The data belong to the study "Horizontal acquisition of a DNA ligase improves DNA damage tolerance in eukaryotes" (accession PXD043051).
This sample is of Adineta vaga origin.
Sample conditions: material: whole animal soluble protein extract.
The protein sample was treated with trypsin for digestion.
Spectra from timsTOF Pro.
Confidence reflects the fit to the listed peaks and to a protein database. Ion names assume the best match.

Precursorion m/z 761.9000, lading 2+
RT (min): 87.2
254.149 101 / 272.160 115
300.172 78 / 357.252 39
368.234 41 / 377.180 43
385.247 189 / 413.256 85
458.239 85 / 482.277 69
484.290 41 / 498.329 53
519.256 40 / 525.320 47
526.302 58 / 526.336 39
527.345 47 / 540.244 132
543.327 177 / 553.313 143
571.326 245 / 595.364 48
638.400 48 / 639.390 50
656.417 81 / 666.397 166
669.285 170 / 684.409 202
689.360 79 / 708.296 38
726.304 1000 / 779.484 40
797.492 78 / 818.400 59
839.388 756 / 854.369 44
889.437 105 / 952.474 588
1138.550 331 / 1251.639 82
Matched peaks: {"377.180": "y(3) +SDR", "540.244": "y(4) +Y", "669.285": "y(5) +E", "726.304": "y(6) +G", "839.388": "y(7) +I", "952.474": "y(8) +L", "1138.550": "y(9) +W", "1251.639": "y(10) +L", "272.160": "b(3) +ASI", "385.247": "b(4) +L", "571.326": "b(5) +W", "684.409": "b(6) +L", "797.492": "b(7) +I", "708.296": "y(6)-H2O", "254.149": "b(3)-H2O", "553.313": "b(5)-H2O", "666.397": "b(6)-H2O", "779.484": "b(7)-H2O", "357.252": "a(4)", "543.327": "a(5)", "656.417": "a(6)", "300.172": "int LW", "413.256": "int ILW", "526.336": "int ILWL"}
Interpretation: ASILWLIGEYSDR
How sure: secure
Alternative assignments: none
Mods: none
Error: +1.8 ppm
Backbone bonds with an ion: 8 of 12
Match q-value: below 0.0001
Residues the ladder does not order: A1-I3, S11-R13